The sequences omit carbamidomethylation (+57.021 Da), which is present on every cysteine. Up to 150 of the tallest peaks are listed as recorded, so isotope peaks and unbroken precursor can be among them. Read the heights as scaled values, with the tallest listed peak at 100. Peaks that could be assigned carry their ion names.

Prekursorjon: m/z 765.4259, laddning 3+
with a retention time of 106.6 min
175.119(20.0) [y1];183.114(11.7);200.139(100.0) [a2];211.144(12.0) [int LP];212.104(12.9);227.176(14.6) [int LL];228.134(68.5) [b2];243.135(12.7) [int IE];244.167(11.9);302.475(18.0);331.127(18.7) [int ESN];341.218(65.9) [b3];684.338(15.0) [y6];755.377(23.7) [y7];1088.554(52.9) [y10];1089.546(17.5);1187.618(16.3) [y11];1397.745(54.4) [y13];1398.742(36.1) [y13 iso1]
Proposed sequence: NLLIESNLPLVGYLAAETHAR
P(correct): 90%
Elemental formula: C103H168N28O31
Theoretical neutral mass: 2293.2430 Da
Intensity explained: 88%
Backbone bonds with an ion: 8 of 20
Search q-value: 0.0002
Measured neutral mass: 2293.256 Da
Order not shown by the fragments: N1-L2, I4-L8, P9-L10, G12-L14, A16-A20

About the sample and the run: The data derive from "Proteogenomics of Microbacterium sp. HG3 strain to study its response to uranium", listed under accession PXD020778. The sample originates from Microbacterium sp. Sample conditions: strain: HG3. Enzyme used for proteolysis: trypsin. Instrument: Q Exactive HF.